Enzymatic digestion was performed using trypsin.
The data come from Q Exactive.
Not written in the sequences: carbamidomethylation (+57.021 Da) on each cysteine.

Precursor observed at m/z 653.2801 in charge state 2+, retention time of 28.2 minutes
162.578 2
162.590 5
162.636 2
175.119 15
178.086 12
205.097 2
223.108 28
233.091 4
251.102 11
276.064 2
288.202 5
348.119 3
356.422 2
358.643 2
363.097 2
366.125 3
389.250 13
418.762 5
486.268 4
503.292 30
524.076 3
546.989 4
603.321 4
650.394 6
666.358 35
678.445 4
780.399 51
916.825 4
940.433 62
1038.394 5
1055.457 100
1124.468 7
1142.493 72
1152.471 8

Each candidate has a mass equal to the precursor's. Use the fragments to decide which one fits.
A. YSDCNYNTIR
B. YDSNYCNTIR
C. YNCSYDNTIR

The answer is A.

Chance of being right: 0.99
Ions assigned:
| m/z | ion |
|---|---|
| 175.119 | y1 |
| 223.108 | a2 |
| 233.091 | b2-H2O |
| 251.102 | b2 |
| 276.064 | DC internal |
| 288.202 | y2 |
| 348.119 | b3-H2O |
| 363.097 | SDC internal |
| 366.125 | b3 |
| 389.250 | y3 |
| 486.268 | y4-NH3 |
| 503.292 | y4 |
| 666.358 | y5 |
| 780.399 | y6 |
| 940.433 | y7 |
| 1055.457 | y8 |
| 1124.468 | y9-H2O |
| 1142.493 | y9 |